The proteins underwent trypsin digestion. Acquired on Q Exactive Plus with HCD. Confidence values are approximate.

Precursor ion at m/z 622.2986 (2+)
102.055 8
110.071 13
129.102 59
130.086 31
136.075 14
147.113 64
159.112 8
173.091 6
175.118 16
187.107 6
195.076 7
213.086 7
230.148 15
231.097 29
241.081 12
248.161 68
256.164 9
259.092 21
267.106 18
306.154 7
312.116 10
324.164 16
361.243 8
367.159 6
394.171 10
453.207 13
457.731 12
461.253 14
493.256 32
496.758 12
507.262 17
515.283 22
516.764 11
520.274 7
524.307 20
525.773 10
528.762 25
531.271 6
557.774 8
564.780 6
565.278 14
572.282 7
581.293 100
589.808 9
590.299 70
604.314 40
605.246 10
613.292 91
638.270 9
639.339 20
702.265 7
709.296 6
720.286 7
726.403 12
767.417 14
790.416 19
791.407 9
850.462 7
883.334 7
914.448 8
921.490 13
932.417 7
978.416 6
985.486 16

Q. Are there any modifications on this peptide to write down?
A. Reportable modification: yes; oxidation on M4.

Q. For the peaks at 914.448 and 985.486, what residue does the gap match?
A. Taking the difference yields 71.038, in agreement with alanine (A), residue mass 71.037.

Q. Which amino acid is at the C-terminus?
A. Lysine (K)

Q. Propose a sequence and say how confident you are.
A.
* EEAM(ox)KDYITK - 99%

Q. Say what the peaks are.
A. 102.06 [a1], 129.10 [y1-18], 130.09 [y1-17], 136.08 [Y immonium], 147.11 [y1], 230.15 [y2-18], 231.10 [a2], 241.08 [b2-18], 248.16 [y2], 259.09 [b2], 312.12 [b3-18], 361.24 [y3], 457.73 [y7^2+], 461.25 [y8-64^2+], 493.26 [y8^2+], 520.27 [int. KDYI], 524.31 [y4], 525.77 [y9-64^2+], 557.77 [y9^2+], 590.30 [precursor-64^2+], 613.29 [precursor-18^2+], 639.34 [y5], 702.27 [b6-18], 720.29 [b6], 767.42 [y6], 850.46 [y7-64], 883.33 [b7], 914.45 [y7], 978.42 [b8-18], 985.49 [y8]

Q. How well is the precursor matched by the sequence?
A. With a calculated m/z of 622.2974, the error comes to +2.0 ppm.

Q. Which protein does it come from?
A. ACB domain-containing protein (AXG93_3756s1220, A0A176VIJ3), residues 72 to 81; it is shared, with other genes numbering 1.

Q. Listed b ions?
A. b2, b6 and b7.

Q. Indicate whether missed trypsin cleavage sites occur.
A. The count is 1, after K5.